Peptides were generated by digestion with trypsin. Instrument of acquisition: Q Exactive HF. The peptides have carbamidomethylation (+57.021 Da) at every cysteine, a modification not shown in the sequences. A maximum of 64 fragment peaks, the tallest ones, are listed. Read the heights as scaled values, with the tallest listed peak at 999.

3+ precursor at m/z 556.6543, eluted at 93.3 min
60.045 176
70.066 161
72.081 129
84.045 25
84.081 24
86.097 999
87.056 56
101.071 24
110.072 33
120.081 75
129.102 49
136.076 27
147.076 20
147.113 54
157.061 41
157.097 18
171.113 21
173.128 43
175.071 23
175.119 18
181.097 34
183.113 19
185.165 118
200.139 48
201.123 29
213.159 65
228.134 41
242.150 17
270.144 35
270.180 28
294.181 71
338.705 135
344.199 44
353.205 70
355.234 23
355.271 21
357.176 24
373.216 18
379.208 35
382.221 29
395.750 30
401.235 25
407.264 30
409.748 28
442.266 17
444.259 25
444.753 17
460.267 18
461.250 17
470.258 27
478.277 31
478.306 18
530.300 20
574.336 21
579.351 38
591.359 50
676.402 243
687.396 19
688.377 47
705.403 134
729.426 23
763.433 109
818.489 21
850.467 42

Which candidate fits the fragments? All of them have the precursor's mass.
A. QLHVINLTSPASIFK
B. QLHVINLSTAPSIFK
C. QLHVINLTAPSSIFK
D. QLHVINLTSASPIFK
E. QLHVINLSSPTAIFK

Choose E, QLHVINLSSPTAIFK.

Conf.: very strong, 99%
Peaks accounted for: {"S immonium": 60.05, "P immonium": 70.07, "V immonium": 72.08, "Q-NH3 immonium": 84.05, "K-NH3 immonium": 84.08, "L/I immonium": 86.10, "N immonium": 87.06, "a1": 101.07, "H immonium": 110.07, "F immonium": 120.08, "y1-H2O": 129.10, "int(SS-CO)": 147.08, "y1": 147.11, "int(SS-H2O)": 157.06, "int(LS-CO)": 173.13, "int(SS)": 175.07, "int(LS-H2O)": 183.11, "int(VI-CO)": 185.17, "int(IN-CO)": 200.14, "int(LS)": 201.12, "int(VI)": 213.16, "int(IN)": 228.13, "b2": 242.15, "int(PTA)": 270.14, "y2": 294.18, "y6(2+)": 338.71, "b6-H2O(2+)": 344.20, "b6(2+)": 353.21, "int(SPTA)": 357.18, "y7-H2O(2+)": 373.22, "b3": 379.21, "y7(2+)": 382.22, "b7-NH3(2+)": 401.24, "y3": 407.26, "b7(2+)": 409.75, "b8-H2O(2+)": 444.26, "b8-NH3(2+)": 444.75, "b4-H2O": 460.27, "b4-NH3": 461.25, "b4": 478.28, "y4": 478.31, "y10-H2O(2+)": 530.30, "b5-NH3": 574.34, "y5": 579.35, "b5": 591.36, "y6": 676.40, "b6-H2O": 687.40, "b6-NH3": 688.38, "b6": 705.40, "y7": 763.43, "b7": 818.49, "y8": 850.47}